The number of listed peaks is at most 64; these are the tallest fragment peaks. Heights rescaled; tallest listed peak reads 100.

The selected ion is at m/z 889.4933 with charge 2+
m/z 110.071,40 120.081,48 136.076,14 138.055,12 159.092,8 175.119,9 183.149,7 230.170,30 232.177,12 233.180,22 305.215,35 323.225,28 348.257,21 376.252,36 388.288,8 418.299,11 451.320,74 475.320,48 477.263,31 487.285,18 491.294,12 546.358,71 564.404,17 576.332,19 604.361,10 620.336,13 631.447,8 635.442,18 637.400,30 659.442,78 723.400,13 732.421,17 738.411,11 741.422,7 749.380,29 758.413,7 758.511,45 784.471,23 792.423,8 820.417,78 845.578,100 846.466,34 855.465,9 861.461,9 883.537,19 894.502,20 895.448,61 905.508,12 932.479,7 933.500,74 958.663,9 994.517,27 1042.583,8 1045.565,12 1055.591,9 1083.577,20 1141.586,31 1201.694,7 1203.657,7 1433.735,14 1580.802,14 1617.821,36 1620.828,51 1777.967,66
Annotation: 451.320 [y1 +K(+304.21)] | 637.400 [y2 +W] | 784.471 [y3 +F] | 883.537 [y4 +V] | 1055.591 [y6 +GD] | 477.263 [b2 +(+304.21)-GD] | 576.332 [b3 +V] | 723.400 [b4 +F] | 895.448 [b6 +GD] | 994.517 [b7 +V] | 1141.586 [b8 +F] | 120.081 [Imm-F] | 159.092 [Imm-W] | 305.215 [intact tag]
Possible identities:
- (+304.21)-GDVFGDVFWK(+304.21) (almost certain)
Modifications: a TMTpro tag on the N-terminus and a TMTpro tag on K10; Molecular formula: C73[13C]14H126N14[15N]4O21; Calculated monoisotopic mass: 1776.9696 Da; Explained intensity: 26%; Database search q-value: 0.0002; Precursor neutral mass: 1776.972 Da

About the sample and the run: Sample source (organism): Rattus norvegicus. Recorded for this sample: material: hippocampus; time: aged (70 weeks old at start); tmt mix: ethanol gavage and water gavage rats; fraction: 9. Protease: trypsin. Acquisition was done on Q Exactive HF.